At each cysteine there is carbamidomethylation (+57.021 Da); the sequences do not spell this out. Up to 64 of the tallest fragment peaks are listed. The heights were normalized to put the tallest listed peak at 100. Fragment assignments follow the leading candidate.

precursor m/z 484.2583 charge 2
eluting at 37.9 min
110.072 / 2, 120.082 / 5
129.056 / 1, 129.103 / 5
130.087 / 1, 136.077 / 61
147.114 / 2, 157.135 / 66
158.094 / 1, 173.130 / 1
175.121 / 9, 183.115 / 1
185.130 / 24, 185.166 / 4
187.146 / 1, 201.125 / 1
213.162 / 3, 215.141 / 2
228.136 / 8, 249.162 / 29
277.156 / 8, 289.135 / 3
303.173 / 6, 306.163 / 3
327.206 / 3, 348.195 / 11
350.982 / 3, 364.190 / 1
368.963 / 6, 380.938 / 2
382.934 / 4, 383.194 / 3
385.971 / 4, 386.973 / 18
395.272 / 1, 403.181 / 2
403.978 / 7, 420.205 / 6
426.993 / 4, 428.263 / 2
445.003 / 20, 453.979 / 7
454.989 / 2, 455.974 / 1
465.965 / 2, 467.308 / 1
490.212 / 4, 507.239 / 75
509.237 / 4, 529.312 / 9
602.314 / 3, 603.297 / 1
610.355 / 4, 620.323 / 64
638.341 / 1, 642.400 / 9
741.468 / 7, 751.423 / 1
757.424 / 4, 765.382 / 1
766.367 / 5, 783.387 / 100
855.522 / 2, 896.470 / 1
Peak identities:
mz,ion
175.12,y_1 +R
306.16,y_2 +M
420.21,y_3 +N
507.24,y_4 +S
620.32,y_5 +L
783.39,y_6 +Y
896.47,y_7 +L
185.13,b_2 +AL
348.20,b_3 +Y
158.09,y_1-17
289.14,y_2-17
403.18,y_3-17
490.21,y_4-17
602.31,y_5-18
603.30,y_5-17
765.38,y_6-18
766.37,y_6-17
383.19,y_6-18^2
157.14,a_2
173.13,int. LS-28
183.12,int. LS-18
201.13,int. LS
249.16,int. LY-28
277.16,int. LY
364.19,int. YLS
136.08,immonium Y
Peptide: ALYLSNMR
Certainty: confident, 99%
Other candidates: none close
Mods: none
Calculated monoisotopic mass: 966.4957 Da
Share of listed intensity explained: 74%
Cleavages seen: 7 of 7
Species: Homo sapiens

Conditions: The material is from Homo sapiens. MS2 fragmentation method: HCD.